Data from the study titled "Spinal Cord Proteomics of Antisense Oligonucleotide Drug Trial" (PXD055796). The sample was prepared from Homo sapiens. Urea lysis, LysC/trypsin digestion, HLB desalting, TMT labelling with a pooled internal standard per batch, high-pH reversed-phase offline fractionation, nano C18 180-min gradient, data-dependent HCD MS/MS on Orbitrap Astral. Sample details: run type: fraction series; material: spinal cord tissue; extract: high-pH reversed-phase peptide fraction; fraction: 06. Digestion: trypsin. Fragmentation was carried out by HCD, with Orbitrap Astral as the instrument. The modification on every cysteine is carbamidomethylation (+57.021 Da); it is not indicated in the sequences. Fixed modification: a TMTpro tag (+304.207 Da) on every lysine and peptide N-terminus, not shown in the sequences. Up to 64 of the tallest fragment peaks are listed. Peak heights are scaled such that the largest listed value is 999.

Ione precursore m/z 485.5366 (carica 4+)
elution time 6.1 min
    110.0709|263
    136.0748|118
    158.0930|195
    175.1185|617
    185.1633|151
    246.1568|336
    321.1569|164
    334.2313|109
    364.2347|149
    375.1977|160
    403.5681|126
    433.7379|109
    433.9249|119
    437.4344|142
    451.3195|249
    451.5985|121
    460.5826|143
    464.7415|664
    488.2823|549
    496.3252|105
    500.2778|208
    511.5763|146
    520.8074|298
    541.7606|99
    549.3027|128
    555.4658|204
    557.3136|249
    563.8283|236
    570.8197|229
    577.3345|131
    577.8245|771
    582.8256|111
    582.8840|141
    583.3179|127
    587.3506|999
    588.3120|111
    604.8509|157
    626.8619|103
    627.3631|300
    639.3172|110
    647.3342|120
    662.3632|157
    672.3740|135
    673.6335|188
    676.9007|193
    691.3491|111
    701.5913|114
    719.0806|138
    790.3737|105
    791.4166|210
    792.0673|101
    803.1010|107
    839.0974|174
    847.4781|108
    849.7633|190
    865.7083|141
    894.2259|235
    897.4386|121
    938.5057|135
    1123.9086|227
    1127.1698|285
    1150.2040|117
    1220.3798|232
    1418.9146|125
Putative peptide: LLHDSGLNVVVLEAR [very high, 99%]
Chemical formula: C80[13C]7H148N22[15N]2O25; Calculated monoisotopic mass: 1938.1223 Da; Precursor error: -2.6 ppm; Cleavages seen: 8 of 14; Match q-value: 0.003; Protein: Amine oxidase [flavin-containing] B (MAOB, P27338); Position in protein: 22-36; Protein's organism: Homo sapiens; Stretches of unproven order: L1-L7
Peaks accounted for: 587.3506 [y5+], 577.8245 [b8++], 175.1185 [y1+], 488.2823 [y4+], 246.1568 [y2+], 627.3631 [b9++], 520.8074 [b7++], 110.0709 [H immonium], 158.0930 [y1-NH3+], 676.9007 [b10++], 375.1977 [y3+]